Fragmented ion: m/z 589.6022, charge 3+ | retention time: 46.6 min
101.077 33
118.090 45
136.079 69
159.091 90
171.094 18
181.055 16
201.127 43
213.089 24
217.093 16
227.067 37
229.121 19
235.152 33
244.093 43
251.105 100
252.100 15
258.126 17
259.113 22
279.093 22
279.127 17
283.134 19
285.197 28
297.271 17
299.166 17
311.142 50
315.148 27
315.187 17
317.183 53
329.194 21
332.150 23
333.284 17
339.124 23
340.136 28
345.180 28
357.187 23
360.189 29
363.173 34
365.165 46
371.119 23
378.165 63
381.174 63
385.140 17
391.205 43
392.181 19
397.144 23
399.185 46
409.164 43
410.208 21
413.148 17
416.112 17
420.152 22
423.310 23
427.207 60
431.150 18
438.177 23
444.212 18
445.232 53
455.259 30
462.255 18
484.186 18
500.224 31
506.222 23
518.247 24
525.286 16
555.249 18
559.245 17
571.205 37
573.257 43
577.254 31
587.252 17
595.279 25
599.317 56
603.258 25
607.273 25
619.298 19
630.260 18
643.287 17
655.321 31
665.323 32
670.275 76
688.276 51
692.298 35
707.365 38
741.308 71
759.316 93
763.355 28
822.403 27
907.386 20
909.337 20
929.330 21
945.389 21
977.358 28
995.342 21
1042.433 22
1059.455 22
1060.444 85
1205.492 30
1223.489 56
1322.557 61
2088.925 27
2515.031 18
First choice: EDSLQDAWDYVQAQV - very strong
Modified residues: none | Formula: C77H111N19O29 | Theoretical neutral mass: 1765.7795 Da | Share of listed intensity explained: 29% | Cleavages seen: 8 of 14 | Neutral mass: 1765.785 Da
Peak labels: [(317.183, "y3"), (445.232, "y4"), (707.365, "y6"), (822.403, "y7"), (573.257, "b5"), (688.276, "b6"), (759.316, "b7"), (945.389, "b8"), (1223.489, "b10"), (1322.557, "b11"), (229.121, "y2-NH3"), (227.067, "b2-H2O"), (555.249, "b5-H2O"), (670.275, "b6-H2O"), (741.308, "b7-H2O"), (1205.492, "b10-H2O"), (378.165, "int(DYV)"), (444.212, "int(DSLQ)"), (506.222, "int(DYVQ)"), (159.091, "immonium W")]

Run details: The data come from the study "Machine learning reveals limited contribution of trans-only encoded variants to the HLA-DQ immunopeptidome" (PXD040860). The specimen is from Homo sapiens. Conditions of this sample: run type: fraction series; strain: IHW09063; material: HLA-homozygous B lymphoblastoid cells; medium: RPMI with 15% fetal bovine serum and sodium pyruvate; extract: HLA-DQ-bound peptides (SPVL3 antibody affinity eluate); fraction: RP-HPLC fraction 26. Digestion enzyme: none used. For these measurements the instrument was TripleTOF 5600.